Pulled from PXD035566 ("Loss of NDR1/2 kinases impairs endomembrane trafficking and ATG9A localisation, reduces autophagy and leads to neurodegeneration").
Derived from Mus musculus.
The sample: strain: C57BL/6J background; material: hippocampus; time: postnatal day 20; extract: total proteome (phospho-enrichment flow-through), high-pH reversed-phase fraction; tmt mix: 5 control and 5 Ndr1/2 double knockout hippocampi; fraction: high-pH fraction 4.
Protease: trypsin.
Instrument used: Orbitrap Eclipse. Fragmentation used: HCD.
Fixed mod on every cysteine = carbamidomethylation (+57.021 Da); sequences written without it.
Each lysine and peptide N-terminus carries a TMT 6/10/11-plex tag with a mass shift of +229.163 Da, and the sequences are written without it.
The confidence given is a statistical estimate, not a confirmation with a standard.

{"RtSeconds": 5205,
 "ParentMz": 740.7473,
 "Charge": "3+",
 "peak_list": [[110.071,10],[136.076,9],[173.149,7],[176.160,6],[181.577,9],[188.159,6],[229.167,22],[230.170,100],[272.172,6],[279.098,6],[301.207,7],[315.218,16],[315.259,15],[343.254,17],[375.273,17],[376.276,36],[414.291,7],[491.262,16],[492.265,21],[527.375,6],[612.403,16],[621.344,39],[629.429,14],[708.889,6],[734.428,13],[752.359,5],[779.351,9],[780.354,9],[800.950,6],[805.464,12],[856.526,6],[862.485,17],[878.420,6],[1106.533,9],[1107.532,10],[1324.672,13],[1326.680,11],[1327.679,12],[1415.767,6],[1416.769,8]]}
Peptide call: LYDLAGPSSIESEPRK
Estimated probability: 0.90
Monoisotopic mass: 2219.2203 Da
Cleavages seen: 7 of 15
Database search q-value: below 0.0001
From protein: Brefeldin A-inhibited guanine nucleotide-exchange protein 3 (Arfgef3, Q3UGY8)
Position in protein: 376-391
Organism: Mus musculus
Observed mass: 2219.220 Da
Peaks accounted for:
136.08 → Y immonium
230.17 → tag ion
315.22 → y(3)++
315.26 → a(1)
343.25 → b(1)
376.28 → y(1)
612.40 → y(3)-NH3
621.34 → b(3)
629.43 → y(3)
734.43 → b(4)
805.46 → b(5)
862.49 → b(6)
1415.77 → y(11)
1416.77 → y(11) isotope